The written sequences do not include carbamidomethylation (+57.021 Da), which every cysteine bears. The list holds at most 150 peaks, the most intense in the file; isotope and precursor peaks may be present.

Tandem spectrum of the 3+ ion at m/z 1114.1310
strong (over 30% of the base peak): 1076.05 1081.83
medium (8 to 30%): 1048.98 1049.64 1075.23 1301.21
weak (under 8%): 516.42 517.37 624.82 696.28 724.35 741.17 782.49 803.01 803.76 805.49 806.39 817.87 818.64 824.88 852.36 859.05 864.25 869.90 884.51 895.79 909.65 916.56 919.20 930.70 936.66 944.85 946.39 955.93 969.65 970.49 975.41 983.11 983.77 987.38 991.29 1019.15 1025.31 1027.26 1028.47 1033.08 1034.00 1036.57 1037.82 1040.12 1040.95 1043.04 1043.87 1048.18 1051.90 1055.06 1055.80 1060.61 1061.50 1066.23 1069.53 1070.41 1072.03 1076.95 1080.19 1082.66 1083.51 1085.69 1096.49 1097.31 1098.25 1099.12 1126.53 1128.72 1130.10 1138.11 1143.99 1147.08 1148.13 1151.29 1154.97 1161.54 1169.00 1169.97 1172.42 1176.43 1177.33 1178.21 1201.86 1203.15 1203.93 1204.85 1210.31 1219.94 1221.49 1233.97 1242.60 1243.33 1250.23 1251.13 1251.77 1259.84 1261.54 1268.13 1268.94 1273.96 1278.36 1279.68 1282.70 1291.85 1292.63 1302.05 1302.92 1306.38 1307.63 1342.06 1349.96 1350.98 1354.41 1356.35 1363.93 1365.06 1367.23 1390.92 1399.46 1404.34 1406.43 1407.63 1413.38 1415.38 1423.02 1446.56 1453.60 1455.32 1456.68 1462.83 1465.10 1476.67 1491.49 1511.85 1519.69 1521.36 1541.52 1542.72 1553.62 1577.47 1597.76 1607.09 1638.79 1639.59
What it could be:
* GLNEEVVTGSGKNS[+79.9663]WKS[+79.9663]ETEGGESSDSQGPK (85%)
* GLNEEVVTGSGKNS[+79.9663]WKSET[+79.9663]EGGESSDSQGPK (5%)
The site of the modification is ambiguous.
Modifications: phosphorylation on S14 and phosphorylation on S17
Calculated monoisotopic mass: 3339.3817 Da
Protein match: ATP-dependent RNA helicase DDX4 (Ddx4, Q61496)
Species: Mus musculus
Precursor neutral mass: 3339.371 Da
Order not fixed by the main ion series: G1-V6, V7-G9, S10-E18, G21-K31
Peaks accounted for (best match):
y11	1048.18
y12	1177.33
y13	1278.36
y22^2	1221.49
y25^2	1349.96
y19-H2O^2	1076.05
y25-H3PO4^2	1301.21
b22-H3PO4^2	1154.97
b26-H3PO4^2	1363.93
precursor-H3PO4^3	1081.83

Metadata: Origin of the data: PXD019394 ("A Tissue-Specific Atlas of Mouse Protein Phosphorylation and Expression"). The sample material stems from Mus musculus. Sample conditions: run type: fraction series; material: testis; extract: phosphopeptides, SCX-IMAC enrichment; fraction: 8. Digestion was done with trypsin. Fragmentation was carried out by CID, with LTQ Orbitrap as the instrument. Fragment masses are of low resolution, good to about 0.5 m/z.